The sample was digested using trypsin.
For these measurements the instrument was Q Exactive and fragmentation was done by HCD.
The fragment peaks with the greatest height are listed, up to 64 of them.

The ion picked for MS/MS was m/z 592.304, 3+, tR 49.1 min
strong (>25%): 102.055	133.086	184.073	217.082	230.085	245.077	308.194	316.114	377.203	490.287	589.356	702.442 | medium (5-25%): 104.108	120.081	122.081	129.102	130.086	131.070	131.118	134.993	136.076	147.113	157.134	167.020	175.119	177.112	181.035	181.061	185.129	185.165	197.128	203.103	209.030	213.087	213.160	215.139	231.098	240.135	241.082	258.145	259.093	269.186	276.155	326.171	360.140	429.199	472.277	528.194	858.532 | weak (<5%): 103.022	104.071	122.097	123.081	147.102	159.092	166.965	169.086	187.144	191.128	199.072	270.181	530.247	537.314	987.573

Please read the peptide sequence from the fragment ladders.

Precursor neutral mass is 1773.890 Da (m/z 592.304, charge state 3+).

y fragments, read from the C-terminus, starting with one water and one proton (19.018):
y1 147.113: +128.095 = K
y2 276.155: +129.042 = E
y3 377.203: +101.048 = T
y4 490.287: +113.084 = L/I
y5 589.356: +99.069 = V
y6 702.442: +113.086 = L/I
y? 858.532: +156.090 = a gap consistent with R, or G + V
y? 987.573: +129.041 = E
End of the y ladder to MH+: 787.32 = a gap (residues unknown)

For the b series, read from the N-terminus and start from a proton (1.007):
b2 245.077: +244.070 = a gap consistent with D + E, or M(+15.99) + P
b3 316.114: +71.037 = A
b4 429.199: +113.085 = L/I
b5 530.247: +101.048 = T

Between the cleavages of b 530.247 and y 987.573, by the precursor mass: 258.08 = possibly E + E

Partial sequence: [244.070 Da]ALT[258.08 Da]E[156.090 Da]LVLTEK. Any L could be I.

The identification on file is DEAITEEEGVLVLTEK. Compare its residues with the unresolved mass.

The gap of 244.070 is DE, calculated 244.070.
The gap of 258.08 is EE, calculated 258.085.
The gap of 156.090 is GV, calculated 156.090.
Total: 1773.888 Da calculated, 1773.890 Da from the precursor.

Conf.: 0.99
Peak identities: immonium E = 102.055 | y1-H2O = 129.102 | y1-NH3 = 130.086 | y1 = 147.113 | a2 = 217.082 | b2 = 245.077 | y2-H2O = 258.145 | internal GVL = 270.181 | y2 = 276.155 | b3 = 316.114 | internal TEE = 360.140 | y3 = 377.203 | b4 = 429.199 | y4-H2O = 472.277 | y4 = 490.287 | b5 = 530.247 | y5 = 589.356 | y6 = 702.442 | y8 = 858.532 | y9 = 987.573